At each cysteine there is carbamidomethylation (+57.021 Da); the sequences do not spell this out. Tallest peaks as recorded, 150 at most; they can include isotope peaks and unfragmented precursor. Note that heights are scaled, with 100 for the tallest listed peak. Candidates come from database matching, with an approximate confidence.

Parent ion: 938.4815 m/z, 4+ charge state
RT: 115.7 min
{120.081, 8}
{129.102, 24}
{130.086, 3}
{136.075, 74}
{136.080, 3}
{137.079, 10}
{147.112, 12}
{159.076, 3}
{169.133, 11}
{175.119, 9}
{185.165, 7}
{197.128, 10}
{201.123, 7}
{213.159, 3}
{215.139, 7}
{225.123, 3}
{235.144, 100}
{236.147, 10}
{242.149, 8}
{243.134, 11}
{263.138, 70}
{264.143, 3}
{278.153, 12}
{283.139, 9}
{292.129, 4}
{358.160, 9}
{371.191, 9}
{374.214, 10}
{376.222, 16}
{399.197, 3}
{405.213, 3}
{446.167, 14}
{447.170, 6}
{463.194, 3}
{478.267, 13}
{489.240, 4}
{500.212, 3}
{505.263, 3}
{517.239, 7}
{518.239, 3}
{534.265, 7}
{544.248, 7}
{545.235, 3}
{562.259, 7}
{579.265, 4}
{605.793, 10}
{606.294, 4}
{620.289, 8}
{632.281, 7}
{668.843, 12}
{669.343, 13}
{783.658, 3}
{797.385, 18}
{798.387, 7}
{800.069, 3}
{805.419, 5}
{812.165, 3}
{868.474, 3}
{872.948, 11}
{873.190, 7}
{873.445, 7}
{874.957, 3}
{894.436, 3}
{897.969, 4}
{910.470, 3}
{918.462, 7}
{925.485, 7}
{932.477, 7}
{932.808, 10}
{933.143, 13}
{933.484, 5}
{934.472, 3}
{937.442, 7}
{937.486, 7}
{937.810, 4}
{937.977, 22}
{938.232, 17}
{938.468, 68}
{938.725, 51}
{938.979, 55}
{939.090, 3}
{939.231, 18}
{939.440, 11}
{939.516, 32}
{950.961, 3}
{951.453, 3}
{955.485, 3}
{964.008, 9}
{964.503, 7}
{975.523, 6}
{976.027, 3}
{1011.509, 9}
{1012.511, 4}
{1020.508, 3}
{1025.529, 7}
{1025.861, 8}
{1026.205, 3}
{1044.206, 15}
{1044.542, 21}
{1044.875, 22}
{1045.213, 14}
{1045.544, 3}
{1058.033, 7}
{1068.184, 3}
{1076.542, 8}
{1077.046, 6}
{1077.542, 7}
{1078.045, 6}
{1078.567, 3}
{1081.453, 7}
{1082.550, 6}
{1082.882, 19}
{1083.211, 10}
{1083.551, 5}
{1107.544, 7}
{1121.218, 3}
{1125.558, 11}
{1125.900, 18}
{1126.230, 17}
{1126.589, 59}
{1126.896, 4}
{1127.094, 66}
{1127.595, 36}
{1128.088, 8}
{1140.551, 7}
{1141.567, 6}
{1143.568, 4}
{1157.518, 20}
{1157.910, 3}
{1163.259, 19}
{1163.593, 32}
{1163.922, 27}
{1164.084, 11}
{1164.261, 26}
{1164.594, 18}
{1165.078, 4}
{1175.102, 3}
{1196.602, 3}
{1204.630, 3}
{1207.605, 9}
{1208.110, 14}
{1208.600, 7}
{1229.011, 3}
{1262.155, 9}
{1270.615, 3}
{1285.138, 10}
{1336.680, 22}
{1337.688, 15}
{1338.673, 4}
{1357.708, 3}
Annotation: y(1)+ +K (147.112); y(2)+ +M (278.153); y(4)+ +SI (478.267); y(7)+ +GFD (797.385); y(7)++ (399.197); y(8)+ +I (910.470); y(9)+ +T (1011.509); y(10)+ +E (1140.551); y(12)+ +PV (1336.680); y(12)++ (668.843); y(16)++ (874.957); y(17)++ +T (925.485); y(23)+++ (868.474); y(28)+++ (1044.206); y(29)+++ +D (1082.550); y(30)+++ +E (1125.558); y(31)+++ +L (1163.259); b(2)+ +YV (263.138); b(3)+ +L (376.222); b(4)+ +E (505.263); b(5)+ +D (620.289); b(16)++ (950.961); b(18)++ +TI (1058.033); b(20)++ +GN (1143.568); b(21)++ +K (1207.605); b(21)+++ (805.419); y(1)-H2O+ (129.102); y(1)-NH3+ (130.086); y(3)-NH3+ (374.214); a(2)+ (235.144); prec++++ (938.232); int(PV-CO) (169.133); int(VL-CO) (185.165); int(PV) (197.128); int(VT) (201.123); int(VL) (213.159); int(TI) (215.139); int(LE-H2O) (225.123); int(QI) (242.149); int(LE) (243.134); int(LED) (358.160); int(EQI) (371.191); immonium F (120.081); immonium Y (136.075); immonium Y isotope (137.079); a(2)+ isotope (236.147); b(2)+ isotope (264.143); y(12)++ isotope (669.343); y(7)+ isotope (798.387); y(9)+ isotope (1012.511); y(28)+++ isotope (1044.542); y(28)+++ 2nd isotope (1044.875); y(28)+++ 3rd isotope (1045.213); y(29)+++ isotope (1082.882); y(29)+++ 2nd isotope (1083.211); y(29)+++ 3rd isotope (1083.551); y(30)+++ isotope (1125.900); y(30)+++ 2nd isotope (1126.230); y(31)+++ isotope (1163.593); y(31)+++ 2nd isotope (1163.922); y(31)+++ 3rd isotope (1164.261); b(21)++ isotope (1208.110); y(12)+ isotope (1337.688)
Candidate peptides:
  YVLEDGPEEDRKEQIVTIGNKPVETIGFDSIMK with an M+1 precursor, 90%
Modifications: none
Chemical formula: C165H265N41O56S
Matched intensity: 51%
Cleavages seen: 17 of 32
Species: Homo sapiens
Measured neutral mass: 3749.897 Da (M+1 peak)

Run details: Sample from Homo sapiens. Experimental condition: method: strong cation exchange fractionation; extract: strong cation exchange peptide fraction; fraction: SCX fraction 5. The peptides come from proteins digested with trypsin. Fragmented using HCD.